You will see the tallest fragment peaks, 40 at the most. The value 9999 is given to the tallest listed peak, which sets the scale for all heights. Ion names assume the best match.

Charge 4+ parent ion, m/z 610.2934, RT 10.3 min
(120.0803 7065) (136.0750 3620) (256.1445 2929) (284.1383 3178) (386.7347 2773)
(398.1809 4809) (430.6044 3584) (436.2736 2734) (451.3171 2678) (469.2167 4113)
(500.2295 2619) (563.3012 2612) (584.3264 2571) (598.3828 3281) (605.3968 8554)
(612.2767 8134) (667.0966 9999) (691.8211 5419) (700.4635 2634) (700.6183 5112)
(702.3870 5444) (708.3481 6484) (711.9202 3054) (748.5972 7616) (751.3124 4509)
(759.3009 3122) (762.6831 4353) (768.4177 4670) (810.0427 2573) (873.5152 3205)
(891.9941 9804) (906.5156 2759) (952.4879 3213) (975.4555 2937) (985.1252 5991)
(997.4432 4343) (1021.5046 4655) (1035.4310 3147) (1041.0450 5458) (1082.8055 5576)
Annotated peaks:
136.0750 immonium Y
612.2767 y9²⁺
997.4432 y7
Proposed peptide: (tmtpro)-APWIEQEGPEYWDQETR
Conf.: tentative

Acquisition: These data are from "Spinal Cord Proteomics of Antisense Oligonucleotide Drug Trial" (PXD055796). The sample was taken from Homo sapiens. The peptides result from digestion with trypsin. Acquisition: HCD on Orbitrap Astral.